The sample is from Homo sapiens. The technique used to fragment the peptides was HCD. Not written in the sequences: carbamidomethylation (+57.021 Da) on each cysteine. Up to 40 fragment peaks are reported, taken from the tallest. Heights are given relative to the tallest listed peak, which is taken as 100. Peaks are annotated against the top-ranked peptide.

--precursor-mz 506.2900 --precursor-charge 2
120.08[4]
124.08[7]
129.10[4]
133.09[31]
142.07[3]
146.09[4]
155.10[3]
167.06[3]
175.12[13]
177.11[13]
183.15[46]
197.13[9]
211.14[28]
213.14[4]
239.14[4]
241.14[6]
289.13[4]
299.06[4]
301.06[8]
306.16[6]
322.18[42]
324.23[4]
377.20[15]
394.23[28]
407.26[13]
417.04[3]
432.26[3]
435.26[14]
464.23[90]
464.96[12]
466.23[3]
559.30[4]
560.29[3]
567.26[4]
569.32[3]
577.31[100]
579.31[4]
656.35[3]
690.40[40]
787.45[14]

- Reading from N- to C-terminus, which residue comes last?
  It is arginine (R).

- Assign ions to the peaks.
  175.12  y1
183.15  internal LP-CO
197.13  a2
211.14  internal LP
289.13  y2-NH3
306.16  y2
322.18  b3
324.23  internal LPL
377.20  y3
394.23  y7²⁺
407.26  a4
435.26  b4
464.23  y4
559.30  y5-H2O
560.29  y5-NH3
577.31  y5
690.40  y6
787.45  y7

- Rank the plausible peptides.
  1) [-17.0265]-QLPLLSAMR (fairly confident)

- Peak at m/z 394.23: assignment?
  m/z 394.23 = y7²⁺; the last 7 residues (PLLSAMR), charge 2+.

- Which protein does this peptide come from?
  BPI fold-containing family B member 1 (BPIFB1, Q8TDL5), residues 55 to 63.